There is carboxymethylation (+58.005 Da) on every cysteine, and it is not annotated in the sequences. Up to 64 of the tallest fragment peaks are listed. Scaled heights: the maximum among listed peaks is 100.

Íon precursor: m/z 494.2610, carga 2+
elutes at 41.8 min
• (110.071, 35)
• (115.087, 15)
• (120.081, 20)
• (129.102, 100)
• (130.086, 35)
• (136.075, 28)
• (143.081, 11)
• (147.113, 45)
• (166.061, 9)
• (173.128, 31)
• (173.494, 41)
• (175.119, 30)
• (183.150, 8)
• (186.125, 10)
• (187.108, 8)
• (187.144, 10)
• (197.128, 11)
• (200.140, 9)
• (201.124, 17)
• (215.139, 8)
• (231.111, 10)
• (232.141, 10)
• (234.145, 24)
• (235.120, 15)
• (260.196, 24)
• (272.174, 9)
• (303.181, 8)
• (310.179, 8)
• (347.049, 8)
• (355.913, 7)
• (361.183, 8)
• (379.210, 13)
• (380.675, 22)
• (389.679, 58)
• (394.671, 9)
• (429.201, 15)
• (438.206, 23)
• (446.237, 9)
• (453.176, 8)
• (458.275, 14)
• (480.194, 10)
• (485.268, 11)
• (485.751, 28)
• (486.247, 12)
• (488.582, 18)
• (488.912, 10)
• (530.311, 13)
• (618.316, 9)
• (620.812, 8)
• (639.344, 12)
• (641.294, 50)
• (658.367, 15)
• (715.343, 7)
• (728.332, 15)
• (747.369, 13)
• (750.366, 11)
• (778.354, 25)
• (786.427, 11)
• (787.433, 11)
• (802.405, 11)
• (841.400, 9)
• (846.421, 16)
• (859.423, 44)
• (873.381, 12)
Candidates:
1) KGYSYELK 0.99
Intensity explained: 32% | Bond coverage: 5 of 7 | Species: Homo sapiens | Order not shown by the fragments: S4-E6
Peak assignments: 129.102 [y_1-H2O] | 130.086 [y_1-NH3] | 136.075 [imm(Y)] | 147.113 [y_1] | 186.125 [b_2] | 260.196 [y_2] | 485.268 [p-H2O²⁺] | 485.751 [p-NH3²⁺] | 639.344 [y_5] | 728.332 [b_6] | 802.405 [y_6] | 841.400 [b_7] | 859.423 [y_7]

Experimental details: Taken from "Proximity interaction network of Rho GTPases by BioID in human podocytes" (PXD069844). The biological source of the sample is Homo sapiens. Conditions of this sample: material: immortalized podocytes, streptavidin pulldown; treatment: BioID bait Rac1; genotype: nucleotide-free mutant. The enzyme used for digestion was trypsin. Measured on Orbitrap Fusion.